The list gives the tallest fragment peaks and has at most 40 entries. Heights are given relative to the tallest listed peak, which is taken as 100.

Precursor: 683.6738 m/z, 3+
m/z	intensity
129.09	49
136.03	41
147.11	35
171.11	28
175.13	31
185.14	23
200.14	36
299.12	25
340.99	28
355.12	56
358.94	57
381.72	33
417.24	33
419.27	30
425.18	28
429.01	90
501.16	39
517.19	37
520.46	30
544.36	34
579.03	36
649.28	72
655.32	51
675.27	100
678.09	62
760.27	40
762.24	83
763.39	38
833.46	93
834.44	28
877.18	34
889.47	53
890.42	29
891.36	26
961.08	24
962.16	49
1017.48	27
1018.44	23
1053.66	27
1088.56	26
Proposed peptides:
1. RFDTELAQAQEEAQREK 0.99
Molecular formula: C85H137N27O32; Share of listed intensity explained: 42%; Bonds covered: 9 of 16; Precursor neutral mass: 2048.000 Da; Stretches of unproven order: R1-D3, T4-E5, E12-E16
Peak annotations:
129.09	49	a(1) or y(1)-H2O
136.03	41	?
147.11	35	y(1)
171.11	28	?
175.13	31	?
185.14	23	?
200.14	36	?
299.12	25	?
340.99	28	?
355.12	56	?
358.94	57	?
381.72	33	b(6)++
417.24	33	b(7)++
419.27	30	b(3)
425.18	28	?
429.01	90	?
501.16	39	?
517.19	37	b(9)++
520.46	30	?
544.36	34	?
579.03	36	?
649.28	72	b(5)
655.32	51	?
675.27	100	?
678.09	62	?
760.27	40	y(6)
762.24	83	b(6)
763.39	38	b(6) M+1
833.46	93	b(7)
834.44	28	b(7) M+1
877.18	34	?
889.47	53	y(7)
890.42	29	y(7) M+1
891.36	26	?
961.08	24	?
962.16	49	?
1017.48	27	y(8)
1018.44	23	?
1053.66	27	?
1088.56	26	y(9)

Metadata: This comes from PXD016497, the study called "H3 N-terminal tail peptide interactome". The sample is from Xenopus laevis. Conditions of this sample: material: egg extract; extract: biotinylated H3.3 N-terminal tail peptide pull-down, streptavidin beads. Proteins were digested with trypsin. Instrument = Orbitrap Fusion; fragmentation = HCD. Expect fragment mass errors of up to 0.5 m/z.